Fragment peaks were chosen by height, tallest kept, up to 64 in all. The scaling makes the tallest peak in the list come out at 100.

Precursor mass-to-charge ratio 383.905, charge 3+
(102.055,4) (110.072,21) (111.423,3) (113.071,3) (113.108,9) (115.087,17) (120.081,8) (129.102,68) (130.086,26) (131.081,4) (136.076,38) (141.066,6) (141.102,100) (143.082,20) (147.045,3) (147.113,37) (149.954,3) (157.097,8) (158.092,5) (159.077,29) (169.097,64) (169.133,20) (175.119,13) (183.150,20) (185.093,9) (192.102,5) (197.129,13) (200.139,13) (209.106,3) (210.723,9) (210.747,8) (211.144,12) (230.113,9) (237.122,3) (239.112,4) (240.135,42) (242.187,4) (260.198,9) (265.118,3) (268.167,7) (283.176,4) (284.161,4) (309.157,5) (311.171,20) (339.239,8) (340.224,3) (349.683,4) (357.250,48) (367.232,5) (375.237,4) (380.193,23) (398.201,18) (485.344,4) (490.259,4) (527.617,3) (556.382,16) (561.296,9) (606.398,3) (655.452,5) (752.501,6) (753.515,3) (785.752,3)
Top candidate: (+26.02)-AAAASPVAKPLK
Assignment confidence: 0.90
PTMs: an acetaldehyde adduct on the N-terminus | Intensity explained: 79% | Bonds covered: 10 of 11 | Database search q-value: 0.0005 | From protein: DNA-binding protein (PHG287, Q7WX55) | Position in protein: 36-47
Peak assignments:
(102.055,4) [unassigned] (110.072,21) [unassigned] (111.423,3) [unassigned] (113.071,3) [unassigned] (113.108,9) [unassigned] (115.087,17) [int AA-CO] (120.081,8) [unassigned] (129.102,68) [y(1)-H2O+] (130.086,26) [y(1)-NH3+] (131.081,4) [int AS-CO] (136.076,38) [unassigned] (141.066,6) [int AS-H2O] (141.102,100) [a(2)+] (143.082,20) [int AA] (147.045,3) [unassigned] (147.113,37) [y(1)+] (149.954,3) [unassigned] (157.097,8) [int SP-CO] (158.092,5) [unassigned] (159.077,29) [int AS] (169.097,64) [b(2)+] (169.133,20) [int PV-CO] (175.119,13) [unassigned] (183.150,20) [int PL-CO] (185.093,9) [int SP] (192.102,5) [unassigned] (197.129,13) [int PV] (200.139,13) [int AK] (209.106,3) [unassigned] (210.723,9) [unassigned] (210.747,8) [unassigned] (211.144,12) [int PL] (230.113,9) [int AAS] (237.122,3) [unassigned] (239.112,4) [unassigned] (240.135,42) [b(3)+] (242.187,4) [y(2)-H2O+] (260.198,9) [y(2)+] (265.118,3) [unassigned] (268.167,7) [int PVA] (283.176,4) [a(4)+] (284.161,4) [int SPV] (309.157,5) [unassigned] (311.171,20) [b(4)+] (339.239,8) [y(3)-H2O+] (340.224,3) [y(3)-NH3+] (349.683,4) [unassigned] (357.250,48) [y(3)+] (367.232,5) [unassigned] (375.237,4) [unassigned] (380.193,23) [b(5)-H2O+] (398.201,18) [b(5)+] (485.344,4) [y(4)+] (490.259,4) [unassigned] (527.617,3) [unassigned] (556.382,16) [y(5)+] (561.296,9) [unassigned] (606.398,3) [int PVAKPL] (655.452,5) [y(6)+] (752.501,6) [y(7)+] (753.515,3) [unassigned] (785.752,3) [unassigned]

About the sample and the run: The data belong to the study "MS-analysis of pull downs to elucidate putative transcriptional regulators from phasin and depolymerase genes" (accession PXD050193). This sample is of Cupriavidus necator H16 origin. Promoter pull-down assays with crude protein extracts of a Ralstonia eutropha (Cupriavidus necator) H16-derived PHA copolymer-producing strain were used to find putative transcriptional regulators of the phasin gene phaP1 and the depolymerase genes phaZ3 and phaZ5. Extracts came from the growth phase (24 h, basal PHA) and the PHA-accumulation phase (72 h) on canola oil. Sample conditions: strain: Re2058/pCB113 (derived from H16); material: promoter pull-down eluate from crude protein extract; medium: mineral salts medium with canola oil and urea; treatment: promoter DNA pull-down. The digest was prepared with trypsin. What were the spectra measured on? Q Exactive HF. Note that fragments of known charge are reported as if singly charged.